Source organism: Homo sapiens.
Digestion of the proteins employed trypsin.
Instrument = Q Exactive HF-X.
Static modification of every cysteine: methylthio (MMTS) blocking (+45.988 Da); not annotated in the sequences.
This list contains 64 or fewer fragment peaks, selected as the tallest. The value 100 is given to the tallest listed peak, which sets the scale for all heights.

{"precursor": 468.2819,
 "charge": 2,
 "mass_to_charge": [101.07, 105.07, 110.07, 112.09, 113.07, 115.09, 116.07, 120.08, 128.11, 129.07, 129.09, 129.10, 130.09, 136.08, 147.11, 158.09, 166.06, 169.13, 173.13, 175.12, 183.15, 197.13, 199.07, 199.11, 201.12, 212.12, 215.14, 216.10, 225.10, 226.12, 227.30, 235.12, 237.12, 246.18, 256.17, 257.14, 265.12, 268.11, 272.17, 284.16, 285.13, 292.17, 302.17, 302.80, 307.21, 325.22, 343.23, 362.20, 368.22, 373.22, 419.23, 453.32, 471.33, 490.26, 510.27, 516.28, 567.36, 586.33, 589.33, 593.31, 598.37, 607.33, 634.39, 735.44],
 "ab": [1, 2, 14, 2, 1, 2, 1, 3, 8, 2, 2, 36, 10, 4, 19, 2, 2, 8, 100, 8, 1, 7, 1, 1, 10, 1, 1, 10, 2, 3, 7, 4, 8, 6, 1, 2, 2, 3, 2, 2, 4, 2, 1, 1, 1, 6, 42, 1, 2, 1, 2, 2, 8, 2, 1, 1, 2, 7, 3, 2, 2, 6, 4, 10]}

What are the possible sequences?
SITYKPVK (0.99)

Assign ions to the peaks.
y1-18 at 129.10; y1-17 at 130.09; imm. Y at 136.08; y1 at 147.11; internal-PV-28 at 169.13; a2 at 173.13; internal-PV at 197.13; b2 at 201.12; internal-IT at 215.14; internal-TY-28 at 237.12; y2 at 246.18; internal-TY at 265.12; b3-18 at 284.16; internal-YK at 292.17; b3 at 302.17; y3-18 at 325.22; y3 at 343.23; y6(2+) at 368.22; y4-18 at 453.32; y4 at 471.33; y5 at 634.39; y6 at 735.44

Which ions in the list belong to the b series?
b2 and b3.

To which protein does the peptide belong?
Small ribosomal subunit protein uS19 (RPS15, P62841), residues 120 to 127.

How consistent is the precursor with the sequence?
Computed m/z 468.2817, giving +0.5 ppm error.

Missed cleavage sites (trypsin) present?
None.